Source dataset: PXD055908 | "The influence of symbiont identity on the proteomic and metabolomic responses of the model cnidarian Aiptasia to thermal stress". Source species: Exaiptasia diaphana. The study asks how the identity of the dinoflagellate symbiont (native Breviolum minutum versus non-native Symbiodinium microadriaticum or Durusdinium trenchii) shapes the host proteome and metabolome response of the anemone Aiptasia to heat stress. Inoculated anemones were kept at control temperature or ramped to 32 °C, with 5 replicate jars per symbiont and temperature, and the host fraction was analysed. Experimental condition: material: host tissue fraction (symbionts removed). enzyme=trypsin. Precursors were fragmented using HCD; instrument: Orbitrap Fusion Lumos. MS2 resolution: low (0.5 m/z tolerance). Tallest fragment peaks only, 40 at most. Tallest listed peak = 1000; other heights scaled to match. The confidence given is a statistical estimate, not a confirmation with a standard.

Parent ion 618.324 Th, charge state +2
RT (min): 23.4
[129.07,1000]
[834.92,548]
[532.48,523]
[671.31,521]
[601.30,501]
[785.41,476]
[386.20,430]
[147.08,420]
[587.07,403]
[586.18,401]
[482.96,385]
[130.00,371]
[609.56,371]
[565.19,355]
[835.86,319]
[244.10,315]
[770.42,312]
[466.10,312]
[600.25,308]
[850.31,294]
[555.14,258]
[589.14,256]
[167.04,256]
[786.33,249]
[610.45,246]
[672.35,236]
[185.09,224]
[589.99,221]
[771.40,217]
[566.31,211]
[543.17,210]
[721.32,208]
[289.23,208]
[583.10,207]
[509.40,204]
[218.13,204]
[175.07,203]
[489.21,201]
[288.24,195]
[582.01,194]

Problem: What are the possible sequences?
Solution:
  GDVH(cam)VGVEPAAK 0.90

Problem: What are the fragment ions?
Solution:
* 129.07 = y1-H2O
* 147.08 = y1
* 218.13 = y2
* 244.10 = a3
* 289.23 = y3
* 386.20 = y4
* 466.10 = b4
* 482.96 = y9^2
* 532.48 = y10^2
* 565.19 = b5
* 609.56 = precursor-H2O^2
* 671.31 = y7
* 672.35 = y7 isotope
* 721.32 = b7
* 770.42 = y8
* 850.31 = b8